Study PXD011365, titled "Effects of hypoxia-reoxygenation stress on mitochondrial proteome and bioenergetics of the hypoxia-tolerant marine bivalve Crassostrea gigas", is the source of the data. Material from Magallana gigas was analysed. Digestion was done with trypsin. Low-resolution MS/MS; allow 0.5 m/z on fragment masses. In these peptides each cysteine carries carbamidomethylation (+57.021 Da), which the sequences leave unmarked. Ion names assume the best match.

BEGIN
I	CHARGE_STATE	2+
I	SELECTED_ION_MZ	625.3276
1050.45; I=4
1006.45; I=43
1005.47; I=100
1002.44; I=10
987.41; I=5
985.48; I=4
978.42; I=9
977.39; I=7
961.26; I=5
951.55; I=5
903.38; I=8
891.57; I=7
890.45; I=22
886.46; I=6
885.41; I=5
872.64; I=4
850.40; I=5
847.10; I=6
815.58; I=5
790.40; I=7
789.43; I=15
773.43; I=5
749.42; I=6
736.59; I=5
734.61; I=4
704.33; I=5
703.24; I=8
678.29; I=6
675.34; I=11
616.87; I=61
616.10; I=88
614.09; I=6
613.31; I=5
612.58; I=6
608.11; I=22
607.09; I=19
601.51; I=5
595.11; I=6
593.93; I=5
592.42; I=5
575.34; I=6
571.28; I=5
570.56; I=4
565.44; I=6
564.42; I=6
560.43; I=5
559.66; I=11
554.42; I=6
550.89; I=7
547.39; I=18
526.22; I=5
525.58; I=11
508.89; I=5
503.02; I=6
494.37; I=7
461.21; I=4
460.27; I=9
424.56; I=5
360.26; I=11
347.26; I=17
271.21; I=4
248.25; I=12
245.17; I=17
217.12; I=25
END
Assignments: 217.12 = a(2), 245.17 = b(2), 248.25 = y(2), 347.26 = y(3), 360.26 = b(3), 460.27 = y(4), 461.21 = b(4), 547.39 = y(5), 559.66 = y(10)++, 575.34 = b(5), 616.10 = p-H2O++, 675.34 = y(6), 703.24 = b(6), 704.33 = b(6) 13C, 789.43 = y(7), 885.41 = b(8)-H2O, 886.46 = b(8)-NH3, 890.45 = y(8), 891.57 = y(8) 13C, 903.38 = b(8), 985.48 = b(9)-NH3, 987.41 = y(9)-H2O, 1002.44 = b(9), 1005.47 = y(9), 1006.45 = y(9) 13C
Candidates, best first: {"MIDTNQSIVTK": "very strong, 99%"}
Molecular formula: C52H92N14O19S
Calculated monoisotopic mass: 1248.6384 Da
Precursor error: +1.8 ppm
Matched intensity: 61%
Cleavages seen: 9 of 10
Protein's organism: Magallana gigas